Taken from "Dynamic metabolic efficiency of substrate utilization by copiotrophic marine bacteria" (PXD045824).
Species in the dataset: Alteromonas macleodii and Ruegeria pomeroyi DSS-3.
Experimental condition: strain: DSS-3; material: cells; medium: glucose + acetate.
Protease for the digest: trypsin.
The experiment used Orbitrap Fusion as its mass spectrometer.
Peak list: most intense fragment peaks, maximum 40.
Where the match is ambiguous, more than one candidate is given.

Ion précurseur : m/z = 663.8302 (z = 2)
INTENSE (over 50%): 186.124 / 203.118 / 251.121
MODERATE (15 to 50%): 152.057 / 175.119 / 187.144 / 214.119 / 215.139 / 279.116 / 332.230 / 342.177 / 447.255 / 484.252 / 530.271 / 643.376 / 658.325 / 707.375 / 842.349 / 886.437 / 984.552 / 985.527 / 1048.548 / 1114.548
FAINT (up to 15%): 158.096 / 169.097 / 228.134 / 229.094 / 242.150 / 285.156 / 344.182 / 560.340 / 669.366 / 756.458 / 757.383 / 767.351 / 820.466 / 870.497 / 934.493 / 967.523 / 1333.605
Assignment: FMNNLM[Oxidation]IDGKK, 0.99
Formula: C57H95N15O17S2; Calculated monoisotopic mass: 1325.6472 Da; Precursor mass error: -1.0 ppm; Share of listed intensity explained: 29%; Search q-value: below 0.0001; Protein's organism: Ruegeria pomeroyi; Precursor neutral mass: 1325.646 Da
Explained peaks: 332.230 (y3 +GKK), 447.255 (y4 +D), 560.340 (y5 +I), 707.375 (y6 +M[Oxidation]), 820.466 (y7 +L), 1048.548 (y9 +NN), 279.116 (b2 +FM), 643.376 (y6-CH4SO), 756.458 (y7-CH4SO), 984.552 (y9-CH4SO), 251.121 (a2)
Probable co-eluting peptide: NVAGIAGAGSEEFDHEAGKK (3+, m/z 662.99): 214.119 (b2), 285.156 (b3), 342.177 (b4), 669.366 (y6), 1333.605 (y12)